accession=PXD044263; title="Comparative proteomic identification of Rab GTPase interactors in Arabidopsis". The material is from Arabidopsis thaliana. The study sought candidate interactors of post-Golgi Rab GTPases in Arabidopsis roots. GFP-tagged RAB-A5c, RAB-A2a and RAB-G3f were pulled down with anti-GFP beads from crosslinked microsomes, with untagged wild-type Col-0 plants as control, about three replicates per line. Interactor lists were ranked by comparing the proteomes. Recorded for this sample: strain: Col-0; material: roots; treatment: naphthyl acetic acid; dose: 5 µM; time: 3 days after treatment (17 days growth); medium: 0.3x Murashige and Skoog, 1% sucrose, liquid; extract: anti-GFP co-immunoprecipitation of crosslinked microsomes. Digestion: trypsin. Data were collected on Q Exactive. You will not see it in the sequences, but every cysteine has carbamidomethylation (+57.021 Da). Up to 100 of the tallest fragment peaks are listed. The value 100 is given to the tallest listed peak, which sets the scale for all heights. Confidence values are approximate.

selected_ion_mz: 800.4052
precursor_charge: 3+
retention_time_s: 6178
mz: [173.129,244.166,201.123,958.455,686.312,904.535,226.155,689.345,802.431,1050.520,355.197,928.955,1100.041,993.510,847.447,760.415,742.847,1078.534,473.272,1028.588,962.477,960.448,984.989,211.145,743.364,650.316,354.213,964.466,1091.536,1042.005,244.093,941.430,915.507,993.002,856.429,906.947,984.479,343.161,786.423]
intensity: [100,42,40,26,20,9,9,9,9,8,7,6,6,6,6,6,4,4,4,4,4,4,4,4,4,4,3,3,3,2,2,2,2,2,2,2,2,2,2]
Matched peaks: 244.166 [y2 +PK] | 473.272 [y4 +TQ] | 689.345 [y6 +SE] | 802.431 [y7 +L] | 915.507 [y8 +L] | 1028.588 [y9 +L] | 847.447 [y15^2] | 928.955 [y16^2 +Y] | 993.002 [y17^2 +Q] | 1050.520 [y18^2 +D] | 1100.041 [y19^2 +V] | 201.123 [b2 +TV] | 226.155 [y2-H2O] | 354.213 [y3-H2O] | 355.197 [y3-NH3] | 984.479 [y17-NH3^2] | 1042.005 [y18-NH3^2] | 1091.536 [y19-NH3^2] | 173.129 [a2] | 244.093 [int DQ] | 343.161 [int VDQ] | 984.989 [y17-NH3^2 iso1]
Sequence: TVVDQYGQTILDLLLSETQPK plus a calcium ion in place of two protons (+37.947 Da), site not determined
Reliability: high